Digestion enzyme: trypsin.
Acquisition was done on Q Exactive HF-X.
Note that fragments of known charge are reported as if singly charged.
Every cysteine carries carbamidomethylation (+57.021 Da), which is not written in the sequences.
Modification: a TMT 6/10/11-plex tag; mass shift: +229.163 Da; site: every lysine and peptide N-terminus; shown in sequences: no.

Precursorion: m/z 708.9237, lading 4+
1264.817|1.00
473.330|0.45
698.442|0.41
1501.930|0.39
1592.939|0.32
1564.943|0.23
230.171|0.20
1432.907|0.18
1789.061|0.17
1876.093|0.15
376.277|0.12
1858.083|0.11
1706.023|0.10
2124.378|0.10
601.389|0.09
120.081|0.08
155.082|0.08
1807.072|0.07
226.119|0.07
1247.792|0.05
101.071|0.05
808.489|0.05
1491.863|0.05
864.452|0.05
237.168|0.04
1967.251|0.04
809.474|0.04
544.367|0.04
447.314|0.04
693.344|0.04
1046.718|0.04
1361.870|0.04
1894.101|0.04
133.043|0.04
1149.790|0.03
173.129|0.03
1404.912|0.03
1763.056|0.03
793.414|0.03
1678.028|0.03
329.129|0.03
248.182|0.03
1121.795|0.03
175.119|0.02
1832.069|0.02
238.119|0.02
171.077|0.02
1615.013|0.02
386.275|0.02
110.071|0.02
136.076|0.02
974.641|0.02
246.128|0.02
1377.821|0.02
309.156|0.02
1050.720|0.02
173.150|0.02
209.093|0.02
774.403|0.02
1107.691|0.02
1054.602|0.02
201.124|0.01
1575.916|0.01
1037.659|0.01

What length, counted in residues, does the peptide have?
20 residues.

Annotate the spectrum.
376.28 y1, 473.33 y2, 237.17 y2^2+, 544.37 y3, 601.39 y4, 698.44 y5, 386.28 b1, 1050.72 b5, 1149.79 b6, 1264.82 b7, 1361.87 b8, 1432.91 b9, 1592.94 b10, 1706.02 b11, 1807.07 b12, 1894.10 b13, 809.47 y6-NH3, 1247.79 b7-NH3, 1575.92 b10-NH3, 1789.06 b12-H2O, 1876.09 b13-H2O, 1121.80 a6, 1404.91 a9, 1564.94 a10, 1678.03 a11, 155.08 PG internal, 173.13 SI-CO internal, 201.12 SI internal, 226.12 QP internal, 329.13 PAC internal, 101.07 Q immonium, 133.04 C(cam) immonium, 230.17 cleaved tag

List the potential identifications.
RPKPLVDPACITSIQPGAPK [0.99]